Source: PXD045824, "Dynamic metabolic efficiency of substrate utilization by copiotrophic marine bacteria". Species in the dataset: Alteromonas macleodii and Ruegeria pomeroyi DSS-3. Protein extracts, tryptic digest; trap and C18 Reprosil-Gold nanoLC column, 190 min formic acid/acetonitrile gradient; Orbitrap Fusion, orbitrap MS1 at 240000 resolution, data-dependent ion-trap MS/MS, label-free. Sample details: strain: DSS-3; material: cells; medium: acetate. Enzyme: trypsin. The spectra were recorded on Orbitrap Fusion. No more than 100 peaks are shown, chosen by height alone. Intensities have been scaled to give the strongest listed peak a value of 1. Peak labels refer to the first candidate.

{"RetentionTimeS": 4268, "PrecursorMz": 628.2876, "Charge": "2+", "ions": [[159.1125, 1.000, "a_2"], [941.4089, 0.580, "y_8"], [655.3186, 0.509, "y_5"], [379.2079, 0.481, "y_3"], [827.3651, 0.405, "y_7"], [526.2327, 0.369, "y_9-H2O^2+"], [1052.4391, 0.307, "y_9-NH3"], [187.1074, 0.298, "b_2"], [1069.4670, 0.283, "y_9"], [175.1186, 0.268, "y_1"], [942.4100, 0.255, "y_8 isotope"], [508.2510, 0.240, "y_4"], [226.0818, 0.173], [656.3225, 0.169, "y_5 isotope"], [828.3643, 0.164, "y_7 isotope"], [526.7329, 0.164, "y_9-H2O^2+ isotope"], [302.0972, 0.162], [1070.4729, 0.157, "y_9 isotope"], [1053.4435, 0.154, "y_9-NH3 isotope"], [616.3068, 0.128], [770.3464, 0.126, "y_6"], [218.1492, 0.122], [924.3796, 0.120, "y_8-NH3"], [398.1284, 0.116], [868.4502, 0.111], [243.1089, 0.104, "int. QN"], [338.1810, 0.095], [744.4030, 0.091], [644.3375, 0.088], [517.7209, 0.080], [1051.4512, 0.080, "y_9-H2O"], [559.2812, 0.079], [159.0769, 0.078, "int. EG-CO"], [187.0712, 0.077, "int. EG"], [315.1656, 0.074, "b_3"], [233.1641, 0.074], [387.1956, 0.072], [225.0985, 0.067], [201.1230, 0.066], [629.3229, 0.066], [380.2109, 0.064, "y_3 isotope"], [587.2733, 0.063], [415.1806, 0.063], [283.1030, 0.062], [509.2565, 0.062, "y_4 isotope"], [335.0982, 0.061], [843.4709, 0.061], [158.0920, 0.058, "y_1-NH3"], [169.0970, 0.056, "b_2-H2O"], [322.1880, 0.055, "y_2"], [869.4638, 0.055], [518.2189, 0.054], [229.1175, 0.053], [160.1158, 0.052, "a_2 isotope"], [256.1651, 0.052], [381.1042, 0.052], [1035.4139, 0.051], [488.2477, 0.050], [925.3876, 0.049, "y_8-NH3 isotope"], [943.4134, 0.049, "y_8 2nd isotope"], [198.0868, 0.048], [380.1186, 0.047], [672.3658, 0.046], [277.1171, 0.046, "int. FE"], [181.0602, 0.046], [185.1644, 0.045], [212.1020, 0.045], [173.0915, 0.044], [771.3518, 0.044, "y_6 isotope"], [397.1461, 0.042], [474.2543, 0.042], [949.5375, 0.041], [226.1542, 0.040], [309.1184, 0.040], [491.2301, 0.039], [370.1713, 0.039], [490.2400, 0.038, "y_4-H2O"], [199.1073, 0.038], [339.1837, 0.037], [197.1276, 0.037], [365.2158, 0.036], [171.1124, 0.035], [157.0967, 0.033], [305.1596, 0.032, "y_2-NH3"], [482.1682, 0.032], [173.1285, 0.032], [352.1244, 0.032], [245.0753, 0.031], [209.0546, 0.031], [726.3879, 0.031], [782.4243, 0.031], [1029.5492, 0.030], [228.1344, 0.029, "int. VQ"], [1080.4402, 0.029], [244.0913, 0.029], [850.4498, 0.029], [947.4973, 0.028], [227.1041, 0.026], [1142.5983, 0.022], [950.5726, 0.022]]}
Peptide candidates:
- SVQNGDFEGFR (very strong, 99%)
Error: -1.8 ppm; Bond coverage: 9 of 10; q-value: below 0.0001; From protein: Penicillin-binding protein 1A (mrca, Q5LQA6); Position in protein: 256-266; Taxon: Ruegeria pomeroyi; Observed mass: 1254.561 Da; Stretches of unproven order: S1-V2